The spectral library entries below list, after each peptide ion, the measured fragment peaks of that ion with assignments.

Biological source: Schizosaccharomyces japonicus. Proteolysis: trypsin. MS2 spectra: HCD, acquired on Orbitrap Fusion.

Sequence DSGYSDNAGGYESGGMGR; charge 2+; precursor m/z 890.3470
m_z:100.184; int:50
m_z:100.193; int:50
m_z:104.928; int:56
m_z:105.486; int:58
m_z:128.243; int:62
m_z:156.556; int:90
m_z:169.274; int:86
m_z:173.472; int:467
m_z:188.848; int:79
m_z:196.357; int:81
m_z:281.962; int:94
m_z:304.389; int:85
m_z:395.156; int:120; annotation:int(SGYS)
m_z:564.255; int:372; annotation:y6
m_z:593.448; int:94
m_z:625.205; int:92; annotation:b6
m_z:693.301; int:333; annotation:y7
m_z:708.209; int:107
m_z:793.261; int:175; annotation:b8-NH3
m_z:810.288; int:114; annotation:b8
m_z:856.359; int:218; annotation:y8
m_z:881.832; int:109; annotation:p-NH3++
m_z:913.386; int:298; annotation:y9
m_z:970.404; int:999; annotation:y10
m_z:1041.438; int:311; annotation:y11
m_z:1155.475; int:264; annotation:y12
m_z:1270.490; int:141; annotation:y13
m_z:1357.533; int:158; annotation:y14
Confidence: 99%

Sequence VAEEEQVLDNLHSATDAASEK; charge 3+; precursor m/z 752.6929
m_z:143.118; int:249; annotation:a2
m_z:171.113; int:381; annotation:b2
m_z:201.087; int:99; annotation:int(AE)
m_z:241.082; int:99; annotation:int(EE-H2O)
m_z:259.092; int:112; annotation:int(EE)
m_z:300.155; int:182; annotation:b3
m_z:330.129; int:80; annotation:int(AEE)
m_z:363.187; int:98; annotation:y3
m_z:369.140; int:59; annotation:int(EEQ-H2O)
m_z:370.125; int:63; annotation:int(EEE-H2O)
m_z:387.151; int:74; annotation:int(EEQ)
m_z:388.136; int:57; annotation:int(EEE)
m_z:429.198; int:116; annotation:b4
m_z:459.172; int:77; annotation:int(AEEE)
m_z:498.183; int:112
m_z:505.261; int:196; annotation:y5
m_z:508.736; int:94; annotation:y10++
m_z:558.241; int:70; annotation:b5
m_z:587.234; int:50
m_z:597.250; int:71
m_z:615.262; int:53
m_z:620.287; int:49; annotation:y6
m_z:622.299; int:146; annotation:y12++
m_z:679.813; int:446; annotation:y13++
m_z:686.298; int:146; annotation:b6
m_z:690.322; int:50
m_z:714.333; int:48
m_z:721.337; int:90; annotation:y7
m_z:727.350; int:53; annotation:y14-H2O++
m_z:727.848; int:81; annotation:y14-H2O++ iso1
m_z:736.355; int:893; annotation:y14++
m_z:736.856; int:999; annotation:y14++ iso1
m_z:777.381; int:67; annotation:y15-NH3++
m_z:785.368; int:83; annotation:b7
m_z:785.889; int:581; annotation:y15++
m_z:786.389; int:760; annotation:y15++ iso1
m_z:792.372; int:134; annotation:y8
m_z:832.896; int:53
m_z:840.911; int:119; annotation:y16-H2O++
m_z:841.407; int:456; annotation:y16-NH3++
m_z:849.918; int:327; annotation:y16++
m_z:850.419; int:423; annotation:y16++ iso1
m_z:879.404; int:376; annotation:y9
m_z:896.922; int:77
m_z:897.418; int:104
m_z:905.433; int:167; annotation:y17-H2O++
m_z:905.934; int:257; annotation:y17-H2O++ iso1
m_z:914.437; int:474; annotation:y17++
m_z:914.940; int:669; annotation:y17++ iso1
m_z:961.448; int:57
m_z:969.954; int:127; annotation:y18-H2O++
m_z:970.454; int:233; annotation:y18-NH3++
m_z:978.959; int:391; annotation:y18++
m_z:979.460; int:698; annotation:y18++ iso1
m_z:1016.462; int:288; annotation:y10
m_z:1025.967; int:60
m_z:1034.474; int:135; annotation:y19-H2O++
m_z:1034.976; int:288; annotation:y19-NH3++
m_z:1043.480; int:362; annotation:y19++
m_z:1043.981; int:728; annotation:y19++ iso1
m_z:1070.492; int:81; annotation:y20-NH3++
m_z:1078.997; int:223; annotation:y20++
m_z:1079.498; int:434; annotation:y20++ iso1
m_z:1243.585; int:50; annotation:y12
Confidence: 99%